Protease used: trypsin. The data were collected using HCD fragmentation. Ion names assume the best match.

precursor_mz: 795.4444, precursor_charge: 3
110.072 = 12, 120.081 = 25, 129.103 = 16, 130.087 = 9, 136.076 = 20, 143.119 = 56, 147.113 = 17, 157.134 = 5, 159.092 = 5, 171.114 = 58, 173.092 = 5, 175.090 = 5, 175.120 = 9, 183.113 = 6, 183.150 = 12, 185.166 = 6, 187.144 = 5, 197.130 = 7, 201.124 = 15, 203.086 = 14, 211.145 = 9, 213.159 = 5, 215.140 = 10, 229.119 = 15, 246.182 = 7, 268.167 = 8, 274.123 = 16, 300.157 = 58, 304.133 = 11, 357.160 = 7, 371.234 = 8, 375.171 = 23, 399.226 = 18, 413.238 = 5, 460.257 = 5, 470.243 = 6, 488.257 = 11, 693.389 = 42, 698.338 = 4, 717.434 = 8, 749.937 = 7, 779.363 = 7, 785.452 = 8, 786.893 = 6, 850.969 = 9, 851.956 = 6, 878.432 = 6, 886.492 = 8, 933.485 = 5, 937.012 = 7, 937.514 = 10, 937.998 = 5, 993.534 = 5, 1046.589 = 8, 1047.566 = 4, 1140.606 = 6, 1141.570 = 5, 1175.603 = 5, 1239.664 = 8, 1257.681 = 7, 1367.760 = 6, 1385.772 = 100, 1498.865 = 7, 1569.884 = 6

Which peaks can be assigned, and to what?
129.103 is y1-H2O | 130.087 is y1-NH3 | 143.119 is a2 | 147.113 is y1 | 171.114 is b2 | 173.092 is internal TA | 175.090 is internal AM-CO | 183.113 is internal SL-H2O | 183.150 is internal IP-CO | 185.166 is internal VL-CO | 201.124 is internal SL | 203.086 is internal AM | 211.145 is internal IP | 213.159 is internal VL | 215.140 is y4-NH3^2+ | 229.119 is internal VE | 246.182 is y2 | 274.123 is internal AMA | 300.157 is b3 | 304.133 is internal TAM | 375.171 is internal TAMA | 399.226 is b4 | 693.389 is y12^2+ | 717.434 is y6 | 749.937 is y13^2+ | 785.452 is y14^2+ | 850.969 is y15^2+ | 886.492 is y16^2+ | 937.012 is y17^2+ | 937.514 is y17^2+ isotope | 1046.589 is y9 | 1367.760 is y12-H2O | 1385.772 is y12 | 1498.865 is y13 | 1569.884 is y14

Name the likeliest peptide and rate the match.
AVEVLTAMAIPLELTDRDSLVK
Estimated confidence: 99%

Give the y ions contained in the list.
y1, y2, y6, y9, y12, y13, y14, y15, y16 and y17.